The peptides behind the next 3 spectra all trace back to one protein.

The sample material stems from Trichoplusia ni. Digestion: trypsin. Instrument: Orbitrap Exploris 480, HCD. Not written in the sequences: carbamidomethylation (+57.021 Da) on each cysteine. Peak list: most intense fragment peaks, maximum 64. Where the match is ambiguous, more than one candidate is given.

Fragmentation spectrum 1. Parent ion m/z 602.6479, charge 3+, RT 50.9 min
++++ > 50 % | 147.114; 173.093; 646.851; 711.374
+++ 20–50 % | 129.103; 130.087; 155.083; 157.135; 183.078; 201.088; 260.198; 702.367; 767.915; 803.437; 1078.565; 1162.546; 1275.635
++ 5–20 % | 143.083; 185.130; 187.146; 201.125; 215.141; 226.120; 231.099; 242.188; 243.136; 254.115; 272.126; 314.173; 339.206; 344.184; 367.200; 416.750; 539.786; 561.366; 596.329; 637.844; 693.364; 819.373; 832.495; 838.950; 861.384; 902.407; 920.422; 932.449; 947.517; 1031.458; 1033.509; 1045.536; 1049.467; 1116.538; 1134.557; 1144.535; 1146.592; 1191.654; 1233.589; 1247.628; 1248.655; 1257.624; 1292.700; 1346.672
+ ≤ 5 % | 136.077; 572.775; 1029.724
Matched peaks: 129.10 (y1-H2O+), 130.09 (y1-NH3+), 143.08 (AA internal), 147.11 (y1+), 157.14 (AL-CO internal), 173.09 (a2+), 183.08 (b2-H2O+), 185.13 (AL internal), 187.15 (y3++), 201.09 (b2+), 215.14 (TI internal), 231.10 (ET internal), 242.19 (y2-H2O+), 243.14 (LE internal), 254.12 (b3-H2O+), 260.20 (y2+), 272.13 (b3+), 314.17 (ALE internal), 344.18 (LET internal), 367.20 (b4-H2O+), 416.75 (y7++), 539.79 (y9++), 561.37 (y5+), 596.33 (y10++), 637.84 (y11-H2O++), 646.85 (y11++), 702.37 (y12-H2O++), 711.37 (y12++), 767.92 (y13++), 803.44 (y14++), 832.50 (y7+), 838.95 (y15++), 947.52 (y8+), 1078.57 (y9+), 1191.65 (y10+), 1292.70 (y11+)
Candidate: EAALETIMDRDSTILK [0.99]

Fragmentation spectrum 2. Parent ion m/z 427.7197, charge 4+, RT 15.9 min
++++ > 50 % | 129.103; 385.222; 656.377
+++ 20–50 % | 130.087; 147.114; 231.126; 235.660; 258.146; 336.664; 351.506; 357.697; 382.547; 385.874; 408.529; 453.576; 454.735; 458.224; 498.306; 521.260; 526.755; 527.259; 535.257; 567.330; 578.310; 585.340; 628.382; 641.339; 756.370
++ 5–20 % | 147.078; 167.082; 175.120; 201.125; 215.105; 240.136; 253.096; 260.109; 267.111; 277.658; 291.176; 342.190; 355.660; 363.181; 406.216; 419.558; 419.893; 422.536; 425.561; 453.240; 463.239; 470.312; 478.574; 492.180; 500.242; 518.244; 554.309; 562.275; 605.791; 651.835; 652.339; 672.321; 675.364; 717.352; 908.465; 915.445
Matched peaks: 129.10 (y1-H2O+), 130.09 (y1-NH3+), 147.11 (y1+), 201.13 (LS internal), 253.10 (HD internal), 258.15 (y2-NH3+), 260.11 (MQ internal), 267.11 (HE internal), 336.66 (y5++), 351.51 (y8+++), 385.22 (b3+), 406.22 (y3+), 454.74 (b8++), 458.22 (y7++), 470.31 (a4+), 478.57 (b12+++), 498.31 (b4+), 518.24 (y8-NH3++), 521.26 (b13+++), 526.76 (y8++), 535.26 (y4+), 562.28 (y9++), 567.33 (b5-H2O+), 578.31 (b10-H2O++), 585.34 (b5+), 605.79 (y10++), 628.38 (a6+), 651.84 (b11++), 652.34 (b11++ iso1), 656.38 (b6+), 672.32 (y5+), 717.35 (b12++), 908.47 (b8+), 915.45 (y7+)
Candidate: LRDLSAHDKHEMQK [0.99]

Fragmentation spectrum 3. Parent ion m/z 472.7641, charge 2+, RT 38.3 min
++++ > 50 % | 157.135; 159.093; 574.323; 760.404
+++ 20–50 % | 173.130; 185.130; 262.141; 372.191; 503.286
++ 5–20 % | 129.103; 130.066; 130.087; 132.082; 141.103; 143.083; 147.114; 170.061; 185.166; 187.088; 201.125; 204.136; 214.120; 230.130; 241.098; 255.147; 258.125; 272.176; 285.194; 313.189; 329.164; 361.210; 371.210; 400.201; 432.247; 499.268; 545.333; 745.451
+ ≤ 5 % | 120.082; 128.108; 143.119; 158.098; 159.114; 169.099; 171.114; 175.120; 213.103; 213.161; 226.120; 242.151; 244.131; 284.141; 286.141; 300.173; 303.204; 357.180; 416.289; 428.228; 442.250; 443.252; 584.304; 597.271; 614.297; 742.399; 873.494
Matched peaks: 129.10 (y1-H2O+), 130.09 (y1-NH3+), 143.08 (AA internal), 143.12 (AV-CO internal), 147.11 (y1+), 157.14 (a2+), 159.09 (imm W), 171.11 (AV internal), 185.13 (b2+), 214.12 (AAA internal), 230.13 (WA-CO internal), 242.15 (AAV internal), 244.13 (y2-H2O+), 258.13 (WA internal), 262.14 (y2+), 272.18 (LW-CO internal), 286.14 (AVD internal), 300.17 (LW internal), 313.19 (AAAV internal), 329.16 (WAA internal), 357.18 (AAVD internal), 361.21 (y3+), 371.21 (b3+), 372.19 (y7-NH3++), 400.20 (WAAA internal), 432.25 (y4+), 442.25 (b4+), 503.29 (y5+), 574.32 (y6+), 742.40 (y7-H2O+), 760.40 (y7+), 873.49 (y8+)
Candidate: ALWAAAVDK [0.99]

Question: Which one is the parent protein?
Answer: Dynactin subunit 1 (LOC113492373, A0A7E5VBP3).

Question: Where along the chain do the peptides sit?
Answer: LRDLSAHDKHEMQK (378-391), EAALETIMDRDSTILK (505-520), ALWAAAVDK (884-892).

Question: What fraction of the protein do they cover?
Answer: The sequence coverage is 39 of 1127 residues, equal to 3%.